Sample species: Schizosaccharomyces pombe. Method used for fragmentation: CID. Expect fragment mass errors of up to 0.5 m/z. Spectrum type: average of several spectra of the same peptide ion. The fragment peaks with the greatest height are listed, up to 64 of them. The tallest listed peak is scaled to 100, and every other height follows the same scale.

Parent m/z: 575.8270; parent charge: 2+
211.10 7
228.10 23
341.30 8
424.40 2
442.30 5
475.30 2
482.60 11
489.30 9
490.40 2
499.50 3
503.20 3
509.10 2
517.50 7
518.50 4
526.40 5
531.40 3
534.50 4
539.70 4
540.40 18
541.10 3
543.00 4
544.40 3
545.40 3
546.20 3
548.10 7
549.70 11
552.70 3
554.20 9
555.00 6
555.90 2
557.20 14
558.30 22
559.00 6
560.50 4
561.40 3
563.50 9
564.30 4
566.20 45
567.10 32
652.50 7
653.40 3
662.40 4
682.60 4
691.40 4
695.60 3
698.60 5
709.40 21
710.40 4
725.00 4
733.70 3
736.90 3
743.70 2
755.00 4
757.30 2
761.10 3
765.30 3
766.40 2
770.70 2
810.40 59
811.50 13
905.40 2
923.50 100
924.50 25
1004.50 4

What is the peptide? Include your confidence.
VQITGYGTALK [99%]

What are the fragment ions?
y9+ (923.50), y8+ (810.40), y9+ 13C (924.50), b2+ (228.10), y7+ (709.40), y8+ 13C (811.50), y5+ (489.30), b3+ (341.30), b2-NH3+ (211.10), b4+ (442.30), b6+ (662.40), y7+ 13C (710.40), b10+ (1004.50), y5+ 13C (490.40)

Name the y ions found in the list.
y5, y7, y8 and y9.

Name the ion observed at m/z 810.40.
Peak at m/z 810.40, assigned y8+: the last 8 residues (TGYGTALK), charge 1+.

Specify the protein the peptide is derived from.
ERO1-like protein 1 (ero11, O74401), residues 367 to 377.